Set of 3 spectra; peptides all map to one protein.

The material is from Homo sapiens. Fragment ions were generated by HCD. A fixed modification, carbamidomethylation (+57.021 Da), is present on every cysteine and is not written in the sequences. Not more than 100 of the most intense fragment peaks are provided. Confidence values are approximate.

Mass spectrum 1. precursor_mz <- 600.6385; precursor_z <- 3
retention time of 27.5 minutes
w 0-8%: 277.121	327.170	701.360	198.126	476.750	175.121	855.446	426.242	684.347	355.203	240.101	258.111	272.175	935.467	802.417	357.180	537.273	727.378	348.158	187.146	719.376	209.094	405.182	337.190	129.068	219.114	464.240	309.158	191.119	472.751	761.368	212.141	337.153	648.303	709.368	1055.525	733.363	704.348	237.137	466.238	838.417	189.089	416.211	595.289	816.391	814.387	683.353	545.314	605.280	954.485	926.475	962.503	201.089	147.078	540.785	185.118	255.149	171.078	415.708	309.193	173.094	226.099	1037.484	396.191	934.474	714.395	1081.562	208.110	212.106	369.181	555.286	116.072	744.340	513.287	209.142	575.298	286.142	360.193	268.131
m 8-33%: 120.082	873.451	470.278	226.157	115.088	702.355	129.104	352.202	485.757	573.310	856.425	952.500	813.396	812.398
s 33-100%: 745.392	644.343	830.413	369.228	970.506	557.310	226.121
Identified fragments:
mz,ion
175.121,y1
272.175,y2
369.228,y3
185.118,y3²⁺
470.278,y4
557.310,y5
644.343,y6
745.392,y7
873.451,y8
970.506,y9
485.757,y9²⁺
226.157,b2
355.203,b3
426.242,b4
573.310,b5
702.355,b6
830.413,b7
415.708,b7²⁺
464.240,b8²⁺
1055.525,b9
813.396,b15²⁺
255.149,y2-NH3
352.202,y3-NH3
727.378,y7-H2O
855.446,y8-H2O
856.425,y8-NH3
952.500,y9-H2O
476.750,y9-H2O²⁺
540.785,y10-H2O²⁺
337.190,b3-H2O
684.347,b6-H2O
812.398,b7-H2O
545.314,a5
802.417,a7
171.078,int TS-H2O
173.094,int EA-CO
189.089,int TS
191.119,int AF-CO
198.126,int QP-CO
201.089,int EA
219.114,int AF
226.121,int QP
240.101,int EQ-H2O
258.111,int EQ
268.131,int STP-H2O
277.121,int FE
286.142,int STP
309.158,int PQT-H2O
327.170,int PQT
348.158,int EAF
405.182,int FEQ
120.082,imm. F
Possible identities:
1) PKEAFEQPQTSSTPPR (99%)

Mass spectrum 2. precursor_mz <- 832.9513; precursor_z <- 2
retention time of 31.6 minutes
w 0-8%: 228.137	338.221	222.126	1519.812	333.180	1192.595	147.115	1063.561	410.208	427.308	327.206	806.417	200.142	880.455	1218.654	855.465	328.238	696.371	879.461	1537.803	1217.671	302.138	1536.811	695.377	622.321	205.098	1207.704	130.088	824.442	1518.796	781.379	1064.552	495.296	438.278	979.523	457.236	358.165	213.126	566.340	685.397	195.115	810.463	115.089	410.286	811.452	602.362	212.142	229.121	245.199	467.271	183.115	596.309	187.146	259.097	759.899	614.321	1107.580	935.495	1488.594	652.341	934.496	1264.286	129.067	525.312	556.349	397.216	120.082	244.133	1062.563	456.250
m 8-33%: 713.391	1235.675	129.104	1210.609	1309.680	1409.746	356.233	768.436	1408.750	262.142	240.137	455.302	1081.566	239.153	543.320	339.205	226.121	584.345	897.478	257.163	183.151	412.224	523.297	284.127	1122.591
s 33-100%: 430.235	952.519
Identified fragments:
mz,ion
147.115,y1
262.142,y2
333.180,y3
430.235,y4
543.320,y5
768.436,y7
855.465,y8
952.519,y9
1081.566,y10
1210.609,y11
1309.680,y12
1408.750,y13
1536.811,y14
257.163,b2
356.233,b3
455.302,b4
584.345,b5
713.391,b6
897.478,b8
1122.591,b10
1235.675,b11
1518.796,b14
759.899,b14²⁺
129.104,y1-H2O
130.088,y1-NH3
244.133,y2-H2O
412.224,y4-H2O
525.312,y5-H2O
935.495,y9-NH3
1063.561,y10-H2O
1192.595,y11-H2O
239.153,b2-H2O
240.137,b2-NH3
338.221,b3-H2O
339.205,b3-NH3
438.278,b4-NH3
566.340,b5-H2O
695.377,b6-H2O
397.216,b7-NH3²⁺
879.461,b8-H2O
880.455,b8-NH3
1217.671,b11-H2O
1218.654,b11-NH3
328.238,a3
427.308,a4
556.349,a5
685.397,a6
824.442,prec-NH3²⁺
200.142,int QV-CO
226.121,int PQ
228.137,int QV
229.121,int VE
259.097,int EE
284.127,int PAD
327.206,int QVV
358.165,int VEE
410.208,int PSPQ
456.250,int QVVE
457.236,int VVEE
523.297,int PSPQL
1409.746,y13 iso1
1537.803,y14 iso1
Possible identities:
1) KQVVEEPSPQLPADK (99%)

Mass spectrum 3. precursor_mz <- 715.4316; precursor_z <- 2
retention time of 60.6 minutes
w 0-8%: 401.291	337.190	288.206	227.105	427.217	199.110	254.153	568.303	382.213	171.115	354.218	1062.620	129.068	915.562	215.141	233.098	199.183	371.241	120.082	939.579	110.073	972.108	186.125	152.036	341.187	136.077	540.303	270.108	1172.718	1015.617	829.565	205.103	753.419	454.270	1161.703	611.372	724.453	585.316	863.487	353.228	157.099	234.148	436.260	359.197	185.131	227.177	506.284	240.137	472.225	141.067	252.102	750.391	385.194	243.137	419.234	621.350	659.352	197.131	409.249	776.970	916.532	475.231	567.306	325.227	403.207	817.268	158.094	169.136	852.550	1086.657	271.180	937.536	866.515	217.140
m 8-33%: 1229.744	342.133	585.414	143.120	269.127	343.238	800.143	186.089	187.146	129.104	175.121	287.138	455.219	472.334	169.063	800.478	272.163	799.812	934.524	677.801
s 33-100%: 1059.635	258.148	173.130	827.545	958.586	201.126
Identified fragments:
mz,ion
175.121,y1
288.206,y2
401.291,y3
472.334,y4
585.414,y5
827.545,y7
958.586,y8
1059.635,y9
1172.718,y10
1229.744,y11
201.126,b2
258.148,b3
158.094,y1-NH3
271.180,y2-NH3
240.137,b3-H2O
454.270,b5-H2O
585.316,b6-H2O
173.130,a2
143.120,int LG-CO
171.115,int LG
185.131,int LA
187.146,int IT-CO
197.131,int IT-H2O
199.183,int IL-CO
205.103,int TM-CO
215.141,int IT
227.177,int IL
233.098,int TM
243.137,int IE
254.153,int GIT-H2O
272.163,int GIT
403.207,int GITM
475.231,int TMIE
Possible identities:
1) SLGITMIELAILR (99%)

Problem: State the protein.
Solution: Dual specificity mitogen-activated protein kinase kinase 6 (MAP2K6, P52564).

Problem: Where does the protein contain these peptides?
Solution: PKEAFEQPQTSSTPPR (16-31), SLGITMIELAILR (242-254), KQVVEEPSPQLPADK (268-282).

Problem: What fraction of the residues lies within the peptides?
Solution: Out of 334 residues, 44; that is 13%.